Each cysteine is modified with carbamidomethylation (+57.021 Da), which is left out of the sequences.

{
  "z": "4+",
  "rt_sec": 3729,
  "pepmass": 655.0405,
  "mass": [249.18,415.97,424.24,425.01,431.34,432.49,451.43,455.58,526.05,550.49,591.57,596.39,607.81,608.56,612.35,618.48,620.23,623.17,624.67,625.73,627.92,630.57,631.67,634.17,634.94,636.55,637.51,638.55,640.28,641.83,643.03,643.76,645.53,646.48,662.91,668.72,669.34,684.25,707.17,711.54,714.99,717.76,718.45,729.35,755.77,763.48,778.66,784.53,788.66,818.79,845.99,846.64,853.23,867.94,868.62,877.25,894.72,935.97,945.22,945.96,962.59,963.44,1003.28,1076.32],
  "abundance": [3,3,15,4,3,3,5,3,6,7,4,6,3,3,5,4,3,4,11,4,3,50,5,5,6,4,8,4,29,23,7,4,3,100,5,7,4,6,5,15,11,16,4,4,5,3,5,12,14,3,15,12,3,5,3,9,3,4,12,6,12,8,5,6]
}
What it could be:
* EHSLFDPTDFDVDHDCHVIYR: 99%
Mods: only the fixed ones | Chemical formula: C115H161N31O38S | Error: -0.4 ppm | Matched intensity: 30% | Cleavages seen: 8 of 20 | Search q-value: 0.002 | Species: Saccharomyces cerevisiae | Measured neutral mass: 2616.133 Da
Labelled peaks: 249.18 -> b2-18; 424.24 -> y6^2; 630.57 -> y15^3; 714.99 -> y11^2; 717.76 -> y17^3; 729.35 -> b6; 784.53 -> y19^3; 788.66 -> y12^2; 845.99 -> y13^2; 945.22 -> y15^2; 962.59 -> y7; 963.44 -> y7 iso1

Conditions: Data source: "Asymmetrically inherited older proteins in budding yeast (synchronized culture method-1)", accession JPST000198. The sample was sourced from Saccharomyces cerevisiae. Conditions of this sample: material: daughter cells; treatment: alpha-factor synchronization; time: one cell cycle after G1 release; fraction: fraction 4. Digestion was done with trypsin. Instrument | LTQ Orbitrap. Low-resolution MS/MS; allow 0.5 m/z on fragment masses.